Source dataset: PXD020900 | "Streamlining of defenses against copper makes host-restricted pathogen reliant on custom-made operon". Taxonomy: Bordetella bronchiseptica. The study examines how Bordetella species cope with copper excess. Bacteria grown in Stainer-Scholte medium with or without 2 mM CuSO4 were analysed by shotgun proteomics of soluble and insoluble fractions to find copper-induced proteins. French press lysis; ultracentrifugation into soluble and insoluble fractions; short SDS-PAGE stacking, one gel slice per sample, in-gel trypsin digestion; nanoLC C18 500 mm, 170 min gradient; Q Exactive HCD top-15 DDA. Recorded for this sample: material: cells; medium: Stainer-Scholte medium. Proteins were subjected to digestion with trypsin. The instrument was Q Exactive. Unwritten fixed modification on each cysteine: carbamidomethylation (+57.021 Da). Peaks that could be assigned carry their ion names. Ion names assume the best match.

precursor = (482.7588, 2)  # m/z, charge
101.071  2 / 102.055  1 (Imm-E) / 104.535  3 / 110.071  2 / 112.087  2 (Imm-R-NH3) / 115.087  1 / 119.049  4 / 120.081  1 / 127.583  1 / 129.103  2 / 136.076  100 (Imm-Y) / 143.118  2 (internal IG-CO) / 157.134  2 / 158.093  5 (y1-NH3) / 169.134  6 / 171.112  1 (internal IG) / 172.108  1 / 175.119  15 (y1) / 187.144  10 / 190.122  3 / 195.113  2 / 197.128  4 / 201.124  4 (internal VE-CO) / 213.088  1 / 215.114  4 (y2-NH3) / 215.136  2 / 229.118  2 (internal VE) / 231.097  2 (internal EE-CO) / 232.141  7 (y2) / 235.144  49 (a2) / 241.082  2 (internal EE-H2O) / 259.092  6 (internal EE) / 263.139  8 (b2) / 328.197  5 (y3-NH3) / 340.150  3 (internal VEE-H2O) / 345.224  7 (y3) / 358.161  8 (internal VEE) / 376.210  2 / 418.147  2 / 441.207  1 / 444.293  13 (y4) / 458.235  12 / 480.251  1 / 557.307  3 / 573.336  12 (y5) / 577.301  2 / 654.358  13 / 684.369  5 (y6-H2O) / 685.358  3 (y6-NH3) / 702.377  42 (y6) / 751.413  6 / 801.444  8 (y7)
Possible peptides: {"YVEEVIGR": "high"}
Theoretical neutral mass: 963.5025 Da; Precursor error: +0.5 ppm; Matched intensity: 78%; Cleavages seen: 7 of 7; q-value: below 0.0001; Protein match: Phosphate acetyl/butyryl transferase (L490_3445, A0ABR4RIZ7); Stretches of unproven order: none